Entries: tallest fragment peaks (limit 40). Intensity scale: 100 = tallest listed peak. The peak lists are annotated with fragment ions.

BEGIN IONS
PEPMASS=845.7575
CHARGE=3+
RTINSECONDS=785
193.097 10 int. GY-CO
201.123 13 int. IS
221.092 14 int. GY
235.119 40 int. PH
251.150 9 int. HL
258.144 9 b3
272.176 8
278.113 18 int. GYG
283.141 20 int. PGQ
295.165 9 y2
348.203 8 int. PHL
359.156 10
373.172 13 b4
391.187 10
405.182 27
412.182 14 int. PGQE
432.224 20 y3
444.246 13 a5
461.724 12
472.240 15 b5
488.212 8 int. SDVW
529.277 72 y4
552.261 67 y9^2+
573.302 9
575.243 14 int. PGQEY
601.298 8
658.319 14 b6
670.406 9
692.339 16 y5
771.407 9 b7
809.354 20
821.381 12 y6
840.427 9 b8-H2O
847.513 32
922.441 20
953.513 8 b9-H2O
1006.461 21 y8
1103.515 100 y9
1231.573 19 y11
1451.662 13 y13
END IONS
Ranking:
- GISDVWISLLGYGAPGQEYPHLY: 0.50
- GISDVWISLIGYGAPGQEYPHLY: 0.50

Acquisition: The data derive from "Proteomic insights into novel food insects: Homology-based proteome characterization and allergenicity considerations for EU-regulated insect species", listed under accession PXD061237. Enzyme used for proteolysis: trypsin. Source instrument: Q Exactive HF.